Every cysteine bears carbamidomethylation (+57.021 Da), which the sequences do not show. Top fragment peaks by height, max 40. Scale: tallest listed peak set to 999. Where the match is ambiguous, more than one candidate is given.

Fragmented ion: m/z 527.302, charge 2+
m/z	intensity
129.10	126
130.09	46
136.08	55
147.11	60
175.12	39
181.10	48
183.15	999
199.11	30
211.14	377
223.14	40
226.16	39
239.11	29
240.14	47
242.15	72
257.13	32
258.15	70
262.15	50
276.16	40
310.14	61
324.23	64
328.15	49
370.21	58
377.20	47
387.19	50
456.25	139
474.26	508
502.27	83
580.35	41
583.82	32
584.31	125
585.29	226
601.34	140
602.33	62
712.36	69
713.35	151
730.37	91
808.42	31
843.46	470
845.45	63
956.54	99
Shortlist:
* PILQQPTEK 99%
Chemical formula: C47H80N12O15 | Calculated mass: 1052.5866 Da | Share of listed intensity explained: 84% | From protein: Perilipin-3 (PLIN3, O60664) | Organism: Homo sapiens
Peak labels:
183.15 a2
474.26 y4
843.46 y7
211.14 b2
585.29 y5-NH3
713.35 y6-NH3
456.25 y4-H2O
129.10 y1-H2O
584.31 y5-H2O
956.54 y8
730.37 y6
242.15 int(LQ)
258.15 y2-H2O
712.36 y6-H2O
324.23 b3
310.14 int(PTE-H2O)
147.11 y1
370.21 int(LQQ)
328.15 int(PTE)
181.10 int(PT-H2O)
377.20 y3
130.09 y1-NH3
580.35 b5
276.16 y2
257.13 int(QQ)
199.11 int(PT)

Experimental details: Derived from Homo sapiens. For these spectra the fragmentation method was HCD.